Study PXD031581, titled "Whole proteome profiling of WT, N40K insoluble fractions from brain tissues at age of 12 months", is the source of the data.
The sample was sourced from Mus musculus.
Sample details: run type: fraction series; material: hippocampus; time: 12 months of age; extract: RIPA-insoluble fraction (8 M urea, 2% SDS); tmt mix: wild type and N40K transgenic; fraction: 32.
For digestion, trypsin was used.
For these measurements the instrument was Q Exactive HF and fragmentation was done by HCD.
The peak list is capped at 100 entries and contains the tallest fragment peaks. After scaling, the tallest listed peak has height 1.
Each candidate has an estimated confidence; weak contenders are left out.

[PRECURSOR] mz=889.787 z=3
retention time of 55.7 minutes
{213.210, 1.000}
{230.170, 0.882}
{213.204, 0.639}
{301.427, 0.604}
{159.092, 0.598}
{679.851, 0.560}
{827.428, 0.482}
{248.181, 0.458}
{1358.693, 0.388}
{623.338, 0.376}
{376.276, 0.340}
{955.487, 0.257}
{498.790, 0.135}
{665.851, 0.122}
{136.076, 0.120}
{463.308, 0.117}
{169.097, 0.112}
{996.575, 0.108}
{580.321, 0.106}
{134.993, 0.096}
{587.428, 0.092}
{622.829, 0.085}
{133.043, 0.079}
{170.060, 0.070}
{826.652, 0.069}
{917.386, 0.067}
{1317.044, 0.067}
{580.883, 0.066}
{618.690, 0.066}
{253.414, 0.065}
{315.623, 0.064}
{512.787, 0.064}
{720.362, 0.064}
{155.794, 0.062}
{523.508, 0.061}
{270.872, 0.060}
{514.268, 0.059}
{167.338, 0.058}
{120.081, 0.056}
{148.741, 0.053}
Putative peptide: (+229.16)-K(+229.16)GC(+57.02)GYYGNPAWQGFC(+57.02)SK(+229.16) (firm)
Modifications: a TMT 6/10/11-plex tag on the N-terminus, a TMT 6/10/11-plex tag on K1, carbamidomethylation on C3, carbamidomethylation on C15 and a TMT 6/10/11-plex tag on K17
Calculated monoisotopic mass: 2666.3342 Da
Bonds covered: 9 of 16
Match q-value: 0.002
Organism: Mus musculus
Measured neutral mass: 2666.339 Da
Fragment assignments: 230.170 = tag ion, 159.092 = Imm-W, 679.851 = b(8)²⁺, 827.428 = y(5), 1358.693 = b(8), 623.338 = y(3), 376.276 = y(1), 955.487 = y(6), 136.076 = Imm-Y, 463.308 = y(2), 169.097 = int. PA, 587.428 = b(1), 622.829 = b(7)²⁺, 133.043 = Imm-C(cam), 512.787 = b(5)²⁺, 120.081 = Imm-F